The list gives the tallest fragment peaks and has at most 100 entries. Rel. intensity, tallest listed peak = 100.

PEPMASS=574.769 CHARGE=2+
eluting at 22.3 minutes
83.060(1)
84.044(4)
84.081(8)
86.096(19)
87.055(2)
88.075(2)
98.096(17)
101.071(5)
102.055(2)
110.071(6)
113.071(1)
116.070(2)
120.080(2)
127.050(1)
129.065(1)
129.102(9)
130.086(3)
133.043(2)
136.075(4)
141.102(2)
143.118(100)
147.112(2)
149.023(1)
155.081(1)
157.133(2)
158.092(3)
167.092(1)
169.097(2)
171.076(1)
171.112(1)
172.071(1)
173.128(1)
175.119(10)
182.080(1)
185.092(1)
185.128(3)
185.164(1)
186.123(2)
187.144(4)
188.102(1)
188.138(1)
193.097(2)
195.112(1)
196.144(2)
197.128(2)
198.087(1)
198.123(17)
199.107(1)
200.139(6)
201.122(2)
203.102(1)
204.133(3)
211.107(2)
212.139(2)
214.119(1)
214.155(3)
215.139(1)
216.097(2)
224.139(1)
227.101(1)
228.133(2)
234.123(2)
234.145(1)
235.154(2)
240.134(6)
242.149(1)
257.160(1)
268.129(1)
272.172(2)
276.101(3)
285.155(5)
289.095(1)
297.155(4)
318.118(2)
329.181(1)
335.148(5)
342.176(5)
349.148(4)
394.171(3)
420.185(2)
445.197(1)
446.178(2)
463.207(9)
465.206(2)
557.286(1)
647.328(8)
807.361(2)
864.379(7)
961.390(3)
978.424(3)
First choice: (cam)-INGC(cam)AIQC(cam)R [probable, 90%]
Mods: carbamidomethylation on the N-terminus, carbamidomethylation on C4 and carbamidomethylation on C8 | Elemental formula: C44H77N17O15S2 | Calculated mass: 1147.5226 Da | Observed mass: 1147.523 Da | Order not fixed by the main ion series: A5-I6
Fragment assignments:
- y(1), 175.119
- y(2), 335.148
- y(3), 463.207
- y(5), 647.328
- y(6), 807.361
- y(7), 864.379
- y(8), 978.424
- b(1), 171.112
- b(2), 285.155
- b(3), 342.176
- y(1)-NH3, 158.092
- y(2)-NH3, 318.118
- y(3)-H2O, 445.197
- y(3)-NH3, 446.178
- y(8)-NH3, 961.390
- b(2)-NH3, 268.129
- a(1), 143.118
- a(2), 257.160
- internal AI-CO, 157.133
- internal NG, 172.071
- internal AI, 185.128
- internal IQ-CO, 214.155
- internal IQ, 242.149
- internal QC(cam), 289.095
- Imm-Q-NH3, 84.044
- Imm-L/I, 86.096
- Imm-N, 87.055
- Imm-Q, 101.071
- Imm-C(cam), 133.043

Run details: Sample details: genotype: wild type. The proteins underwent trypsin digestion. Fragmentation method: HCD.